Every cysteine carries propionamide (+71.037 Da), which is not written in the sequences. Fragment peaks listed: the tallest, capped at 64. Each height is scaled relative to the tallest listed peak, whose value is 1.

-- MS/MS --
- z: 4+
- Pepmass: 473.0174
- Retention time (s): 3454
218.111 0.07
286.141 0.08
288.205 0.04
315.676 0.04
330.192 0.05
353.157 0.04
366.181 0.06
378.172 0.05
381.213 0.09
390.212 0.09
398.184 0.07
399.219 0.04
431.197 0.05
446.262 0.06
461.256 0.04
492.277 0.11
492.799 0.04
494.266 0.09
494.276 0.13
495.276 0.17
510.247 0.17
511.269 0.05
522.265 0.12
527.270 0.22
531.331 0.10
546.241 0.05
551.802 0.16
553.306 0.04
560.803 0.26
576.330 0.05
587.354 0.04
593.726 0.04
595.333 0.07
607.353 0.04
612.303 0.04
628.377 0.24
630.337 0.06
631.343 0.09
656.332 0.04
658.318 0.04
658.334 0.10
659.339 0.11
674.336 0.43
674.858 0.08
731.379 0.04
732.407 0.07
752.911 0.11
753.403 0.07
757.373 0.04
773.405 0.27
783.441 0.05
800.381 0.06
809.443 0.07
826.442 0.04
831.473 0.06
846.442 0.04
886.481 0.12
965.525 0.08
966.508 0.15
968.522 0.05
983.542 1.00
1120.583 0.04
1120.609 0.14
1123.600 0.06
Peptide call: VATLGVEVHPLVFHTNR
Probability: 0.99
Mods: none
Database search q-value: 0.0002
Source protein: GTP-binding nuclear protein Ran (RAN, P62826)
Protein positions: 40-56
Taxon: Homo sapiens
Cleavage: one end was not made by the enzyme
Peaks accounted for:
- y3, 390.212
- y4, 527.270
- y5, 674.336
- y6, 773.405
- y7, 886.481
- y8, 983.542
- y8^2, 492.277
- y9, 1120.609
- y9^2, 560.803
- y11^2, 674.858
- y13^2, 752.911
- y14^2, 809.443
- y4-NH3, 510.247
- y5-H2O, 656.332
- y8-H2O, 965.525
- y8-NH3, 966.508
- y9-H2O^2, 551.802
- internal-GVE, 286.141
- internal-HTN, 353.157

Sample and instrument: The specimen is from Homo sapiens. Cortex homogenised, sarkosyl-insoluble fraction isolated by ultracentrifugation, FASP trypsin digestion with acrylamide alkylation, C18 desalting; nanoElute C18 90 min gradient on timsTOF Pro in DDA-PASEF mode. Protease used: trypsin. The experiment used timsTOF Pro as its mass spectrometer.